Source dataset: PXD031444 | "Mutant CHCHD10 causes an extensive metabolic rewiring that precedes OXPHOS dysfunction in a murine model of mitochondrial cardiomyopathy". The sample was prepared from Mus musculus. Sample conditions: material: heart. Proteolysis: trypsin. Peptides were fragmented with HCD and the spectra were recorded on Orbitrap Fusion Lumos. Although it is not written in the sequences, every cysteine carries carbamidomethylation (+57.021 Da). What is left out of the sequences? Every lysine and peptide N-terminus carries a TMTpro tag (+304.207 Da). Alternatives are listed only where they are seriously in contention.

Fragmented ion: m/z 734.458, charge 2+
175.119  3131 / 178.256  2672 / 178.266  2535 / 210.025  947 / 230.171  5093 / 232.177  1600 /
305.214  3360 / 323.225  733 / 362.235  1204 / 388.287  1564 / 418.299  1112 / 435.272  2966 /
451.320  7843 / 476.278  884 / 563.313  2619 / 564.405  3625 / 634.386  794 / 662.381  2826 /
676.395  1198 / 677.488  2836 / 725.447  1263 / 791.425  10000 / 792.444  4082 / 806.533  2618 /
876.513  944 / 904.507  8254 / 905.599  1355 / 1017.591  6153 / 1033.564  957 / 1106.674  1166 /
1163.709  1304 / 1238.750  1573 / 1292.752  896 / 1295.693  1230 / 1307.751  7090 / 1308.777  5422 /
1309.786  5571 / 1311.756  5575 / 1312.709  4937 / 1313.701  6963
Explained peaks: 451.320 is y1 +K, 564.405 is y2 +L, 677.488 is y3 +L, 806.533 is y4 +E, 905.599 is y5 +V, 1106.674 is y8 +GGS, 362.235 is b1 +G, 476.278 is b3 +GG, 563.313 is b4 +S, 662.381 is b5 +V, 791.425 is b6 +E, 904.507 is b7 +L, 1017.591 is b8 +L, 634.386 is a5, 876.513 is a7, 725.447 is parent-H2O^2+, 305.214 is whole tag
Best candidate: GGGSVELLK
Posterior probability: 99%
Modified residues: only the fixed ones
Formula: C53[13C]14H116N12[15N]4O19
Calculated monoisotopic mass: 1466.8954 Da
Matched intensity: 46%
Bonds covered: 7 of 8
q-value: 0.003
Stretches of unproven order: none